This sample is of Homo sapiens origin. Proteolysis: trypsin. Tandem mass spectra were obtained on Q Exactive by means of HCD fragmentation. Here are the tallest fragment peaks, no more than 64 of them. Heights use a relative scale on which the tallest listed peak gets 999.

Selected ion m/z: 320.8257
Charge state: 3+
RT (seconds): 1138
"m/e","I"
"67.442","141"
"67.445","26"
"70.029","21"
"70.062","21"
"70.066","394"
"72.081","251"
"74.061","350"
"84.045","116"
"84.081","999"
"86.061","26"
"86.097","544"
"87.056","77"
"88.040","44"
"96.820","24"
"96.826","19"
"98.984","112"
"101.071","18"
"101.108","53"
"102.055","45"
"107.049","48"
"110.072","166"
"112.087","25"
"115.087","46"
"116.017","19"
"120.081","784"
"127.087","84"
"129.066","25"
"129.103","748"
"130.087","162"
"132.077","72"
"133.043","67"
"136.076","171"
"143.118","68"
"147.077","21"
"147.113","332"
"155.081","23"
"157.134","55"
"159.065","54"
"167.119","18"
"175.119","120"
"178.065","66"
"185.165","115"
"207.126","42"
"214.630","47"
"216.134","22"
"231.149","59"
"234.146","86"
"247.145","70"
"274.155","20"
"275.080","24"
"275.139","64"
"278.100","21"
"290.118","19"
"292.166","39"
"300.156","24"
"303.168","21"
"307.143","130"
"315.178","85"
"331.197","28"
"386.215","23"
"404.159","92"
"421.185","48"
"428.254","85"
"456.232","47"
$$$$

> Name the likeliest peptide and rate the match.
KYFTNC(cam)K, probability 85% or anything else, probability 15%

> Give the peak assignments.
| m/z | ion |
|---|---|
| 74.061 | y_1++ |
| 84.081 | immonium K-NH3 |
| 87.056 | immonium N |
| 101.108 | a_1+ |
| 120.081 | immonium F |
| 129.103 | y_1-H2O+ |
| 130.087 | y_1-NH3+ |
| 133.043 | immonium C(cam) |
| 136.076 | immonium Y |
| 147.113 | y_1+ |
| 274.155 | b_2-H2O+ |
| 275.139 | b_2-NH3+ |
| 290.118 | y_2-NH3+ |
| 292.166 | b_2+ |
| 307.143 | y_2+ |
| 404.159 | y_3-NH3+ |
| 421.185 | y_3+ |

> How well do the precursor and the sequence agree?
We calculate m/z 320.8251, so the error is +1.9 ppm.